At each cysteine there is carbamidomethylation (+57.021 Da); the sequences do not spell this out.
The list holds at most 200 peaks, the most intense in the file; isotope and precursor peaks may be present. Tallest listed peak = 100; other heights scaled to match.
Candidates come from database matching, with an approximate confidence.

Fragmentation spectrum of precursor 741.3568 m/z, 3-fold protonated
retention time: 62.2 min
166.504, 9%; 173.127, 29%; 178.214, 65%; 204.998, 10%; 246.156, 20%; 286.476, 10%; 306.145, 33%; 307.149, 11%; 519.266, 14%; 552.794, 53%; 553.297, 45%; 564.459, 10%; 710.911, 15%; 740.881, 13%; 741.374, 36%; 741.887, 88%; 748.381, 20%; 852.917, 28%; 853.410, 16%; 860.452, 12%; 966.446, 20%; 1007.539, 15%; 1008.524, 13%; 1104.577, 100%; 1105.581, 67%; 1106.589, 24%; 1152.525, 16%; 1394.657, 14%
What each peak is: 519.266 y4, 748.381 y6, 966.446 y8, 1152.525 y10, 1394.657 y11, 852.917 y14^2+, 173.127 a2
Peptide call: SLTTDPNVK(gg)DASMTQALCR
Probability: 0.90
Molecular formula: C89H152N28O34S2 | Error: +0.8 ppm | Bond coverage: 6 of 18 | From protein: Ubiquitin carboxyl-terminal hydrolase 38 (USP38, Q8NB14) | Protein positions: 255-273 | Taxon: Homo sapiens | Observed mass: 2221.049 Da

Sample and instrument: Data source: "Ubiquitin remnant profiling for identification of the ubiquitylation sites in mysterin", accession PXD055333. Source species: Homo sapiens. Recorded for this sample: strain: HEK293T; material: cells; genotype: mysterin ATPase mutant (K2426A/K2775A) overexpression; extract: K-ε-GG ubiquitin remnant peptide enrichment. Proteolytic enzyme: trypsin. Run on Orbitrap Fusion Lumos, fragmented with HCD.